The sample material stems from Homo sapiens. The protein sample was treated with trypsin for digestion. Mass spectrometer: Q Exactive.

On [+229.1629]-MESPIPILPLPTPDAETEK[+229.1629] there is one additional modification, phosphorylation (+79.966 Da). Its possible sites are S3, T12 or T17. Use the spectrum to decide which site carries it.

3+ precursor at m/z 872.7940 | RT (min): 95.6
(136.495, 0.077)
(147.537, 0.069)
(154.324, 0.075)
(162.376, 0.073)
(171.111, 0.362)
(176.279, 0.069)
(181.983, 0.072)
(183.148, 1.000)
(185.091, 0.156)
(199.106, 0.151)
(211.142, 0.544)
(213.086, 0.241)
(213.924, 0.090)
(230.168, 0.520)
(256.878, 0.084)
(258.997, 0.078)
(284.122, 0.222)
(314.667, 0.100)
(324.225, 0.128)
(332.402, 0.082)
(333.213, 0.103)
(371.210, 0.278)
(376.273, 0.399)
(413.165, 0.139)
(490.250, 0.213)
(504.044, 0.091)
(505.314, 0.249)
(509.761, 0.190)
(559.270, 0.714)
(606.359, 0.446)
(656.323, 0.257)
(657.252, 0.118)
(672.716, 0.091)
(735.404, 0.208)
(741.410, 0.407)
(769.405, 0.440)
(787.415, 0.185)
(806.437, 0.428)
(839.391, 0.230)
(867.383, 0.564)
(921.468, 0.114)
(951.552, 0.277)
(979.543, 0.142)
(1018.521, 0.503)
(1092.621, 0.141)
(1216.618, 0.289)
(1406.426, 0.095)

b3 at 657.252, b5 at 867.383 and y9 at 1216.618 can be explained by S3 but not by T12. What is seen for y3 at 606.359, b5 at 867.383 and y7 at 1018.521 fits S3 and does not fit T17. Site assignment: S3 ([+229.1629]-MES[+79.9663]PIPILPLPTPDAETEK[+229.1629]).

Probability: 99%
Ion assignments:
376.273 y1
505.314 y2
606.359 y3
735.404 y4
806.437 y5
921.468 y6
1018.521 y7
509.761 y7++
1216.618 y9
490.250 b2
657.252 b3
867.383 b5
559.270 b3-H3PO4
656.323 b4-H3PO4
769.405 b5-H3PO4
979.543 b7-H3PO4
1092.621 b8-H3PO4
333.213 a1
839.391 a5
171.111 internal PT-CO
183.148 internal PI-CO
185.091 internal PD-CO
199.106 internal PT
211.142 internal PI
213.086 internal PD
284.122 internal PDA
324.225 internal IPI
413.165 internal PDAE
230.168 intact tag